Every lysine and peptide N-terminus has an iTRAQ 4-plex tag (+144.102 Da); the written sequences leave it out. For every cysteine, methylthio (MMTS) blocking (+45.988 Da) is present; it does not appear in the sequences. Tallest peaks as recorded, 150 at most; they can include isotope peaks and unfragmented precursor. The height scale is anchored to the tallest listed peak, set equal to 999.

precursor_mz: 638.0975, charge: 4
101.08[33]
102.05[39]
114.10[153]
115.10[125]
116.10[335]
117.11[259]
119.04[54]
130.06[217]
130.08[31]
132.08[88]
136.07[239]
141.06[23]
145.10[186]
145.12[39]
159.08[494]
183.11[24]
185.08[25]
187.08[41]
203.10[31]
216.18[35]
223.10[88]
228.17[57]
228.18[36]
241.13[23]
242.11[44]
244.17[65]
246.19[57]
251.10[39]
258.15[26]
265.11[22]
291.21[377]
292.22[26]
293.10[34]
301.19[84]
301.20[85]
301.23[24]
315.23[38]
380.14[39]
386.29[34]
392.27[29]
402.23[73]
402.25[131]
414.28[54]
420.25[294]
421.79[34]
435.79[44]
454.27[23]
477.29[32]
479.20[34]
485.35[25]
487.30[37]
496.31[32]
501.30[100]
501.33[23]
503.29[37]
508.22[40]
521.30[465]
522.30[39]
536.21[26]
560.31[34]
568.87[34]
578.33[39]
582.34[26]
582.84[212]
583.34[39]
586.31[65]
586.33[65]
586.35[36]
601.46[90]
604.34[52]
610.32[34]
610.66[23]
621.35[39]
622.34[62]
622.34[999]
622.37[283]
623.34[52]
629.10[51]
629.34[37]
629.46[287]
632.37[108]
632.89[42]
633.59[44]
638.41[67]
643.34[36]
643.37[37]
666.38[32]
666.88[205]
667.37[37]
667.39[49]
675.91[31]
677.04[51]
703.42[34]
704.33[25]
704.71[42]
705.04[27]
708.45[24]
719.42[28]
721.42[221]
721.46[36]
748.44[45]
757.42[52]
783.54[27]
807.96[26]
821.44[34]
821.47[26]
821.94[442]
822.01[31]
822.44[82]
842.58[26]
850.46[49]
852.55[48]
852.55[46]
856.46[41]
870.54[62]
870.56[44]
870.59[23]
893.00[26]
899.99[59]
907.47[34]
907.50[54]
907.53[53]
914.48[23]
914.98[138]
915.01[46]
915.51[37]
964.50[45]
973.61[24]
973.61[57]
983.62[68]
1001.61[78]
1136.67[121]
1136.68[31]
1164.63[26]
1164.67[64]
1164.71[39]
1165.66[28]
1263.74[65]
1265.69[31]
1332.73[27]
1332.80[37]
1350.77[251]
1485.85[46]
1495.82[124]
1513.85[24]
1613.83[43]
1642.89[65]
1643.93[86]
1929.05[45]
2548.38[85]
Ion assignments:
| m/z | ion |
|---|---|
| 420.25 | y(2) +EK |
| 521.30 | y(3) +T |
| 622.34 | y(4) +T |
| 721.42 | y(5) +V |
| 907.50 | y(6) +W |
| 629.46 | b(3) +VLK |
| 315.23 | b(3)^2 |
| 783.54 | b(5) +PG |
| 392.27 | b(5)^2 |
| 870.56 | b(6) +S |
| 435.79 | b(6)^2 |
| 1001.61 | b(7) +M |
| 501.30 | b(7)^2 |
| 1164.67 | b(8) +Y |
| 582.84 | b(8)^2 |
| 1263.74 | b(9) +V |
| 632.37 | b(9)^2 |
| 1350.77 | b(10) +S |
| 1513.85 | b(11) +Y |
| 757.42 | b(11)^2 |
| 1642.89 | b(12) +E |
| 821.94 | b(12)^2 |
| 914.98 | b(13)^2 +W |
| 964.50 | b(14)^2 +V |
| 402.25 | y(2)-H2O |
| 503.29 | y(3)-H2O |
| 604.34 | y(4)-H2O |
| 703.42 | y(5)-H2O |
| 852.55 | b(6)-H2O |
| 1332.73 | b(10)-H2O |
| 666.88 | b(10)-H2O^2 |
| 667.37 | b(10)-NH3^2 |
| 1495.82 | b(11)-H2O |
| 216.18 | a(1) |
| 601.46 | a(3) |
| 973.61 | a(7) |
| 1136.67 | a(8) |
| 633.59 | p-H2O^4 |
| 850.46 | p^3 |
| 242.11 | int. PGS |
| 251.10 | int. SY |
| 380.14 | int. SYE |
| 386.29 | int. LK |
| 114.10 | reporter |
| 116.10 | reporter |
| 117.11 | reporter |
| 522.30 | y(3)+i |
| 583.34 | b(8)^2+i |
| 623.34 | y(4)+i |
Peptide call: VLKPGSMYVSYEWVTTEK (prob. 0.99)
Modified residues: only the fixed ones
Molecular formula: C110[13C]9H185N24[15N]3O32S
Calculated mass: 2548.3613 Da
Matched intensity: 52%
Bond coverage: 13 of 17
Neutral mass: 2548.361 Da

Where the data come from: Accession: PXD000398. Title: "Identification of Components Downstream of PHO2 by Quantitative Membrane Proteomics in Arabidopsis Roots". The sample was obtained from Arabidopsis thaliana. Conditions of this sample: material: root; fraction: SCX fraction 48. Proteins were proteolysed with trypsin. Acquisition instrument: TripleTOF 5600.